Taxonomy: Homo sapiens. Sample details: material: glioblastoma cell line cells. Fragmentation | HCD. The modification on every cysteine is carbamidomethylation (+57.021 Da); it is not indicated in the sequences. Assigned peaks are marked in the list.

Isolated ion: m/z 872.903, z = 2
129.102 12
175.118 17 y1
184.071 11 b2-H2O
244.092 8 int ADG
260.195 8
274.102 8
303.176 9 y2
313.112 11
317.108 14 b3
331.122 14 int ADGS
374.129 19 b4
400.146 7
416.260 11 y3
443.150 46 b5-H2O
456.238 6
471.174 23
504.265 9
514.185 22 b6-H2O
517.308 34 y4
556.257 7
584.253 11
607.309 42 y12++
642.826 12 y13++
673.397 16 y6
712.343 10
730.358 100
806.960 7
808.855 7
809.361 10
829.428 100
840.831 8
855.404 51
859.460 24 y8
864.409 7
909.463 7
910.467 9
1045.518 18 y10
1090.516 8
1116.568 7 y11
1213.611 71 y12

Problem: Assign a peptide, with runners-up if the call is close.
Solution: [+43.0058]-SADGSAPAGEGEGVTLQR (99%)

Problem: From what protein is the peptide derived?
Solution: Large neutral amino acids transporter small subunit 1 (SLC7A5, Q01650), residues 31 to 48.

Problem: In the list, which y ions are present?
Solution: y1, y2, y3, y4, y6, y8, y10, y11, y12 and y13.

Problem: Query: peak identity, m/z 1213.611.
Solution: m/z 1213.611: y12, the last 12 residues (PAGEGEGVTLQR), charge 1+.